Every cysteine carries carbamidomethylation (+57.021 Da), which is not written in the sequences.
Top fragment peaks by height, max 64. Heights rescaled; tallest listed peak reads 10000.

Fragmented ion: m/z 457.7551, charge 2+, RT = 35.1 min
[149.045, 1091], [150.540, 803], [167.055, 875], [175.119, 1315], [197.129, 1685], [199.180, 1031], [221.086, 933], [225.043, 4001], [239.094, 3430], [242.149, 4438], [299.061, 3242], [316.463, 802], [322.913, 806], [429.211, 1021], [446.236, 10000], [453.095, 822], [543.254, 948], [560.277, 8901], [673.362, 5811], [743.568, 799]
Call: GALLNPSSR
Match probability: 0.99
Error: -2.7 ppm; Explained intensity: 61%; Backbone bonds with an ion: 4 of 8; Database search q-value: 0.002; Protein: Kell blood group glycoprotein (KEL, P23276); Species: Homo sapiens; Order not shown by the fragments: G1-L3, P6-S8
Identified fragments: y1 (175.119), b3 (242.149), y4-NH3 (429.211), y4 (446.236), y5-NH3 (543.254), y5 (560.277), y6 (673.362)

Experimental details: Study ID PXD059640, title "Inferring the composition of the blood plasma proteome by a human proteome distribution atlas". The specimen is from Homo sapiens. Digested with trypsin. Fragmentation was carried out by HCD, with Q Exactive as the instrument.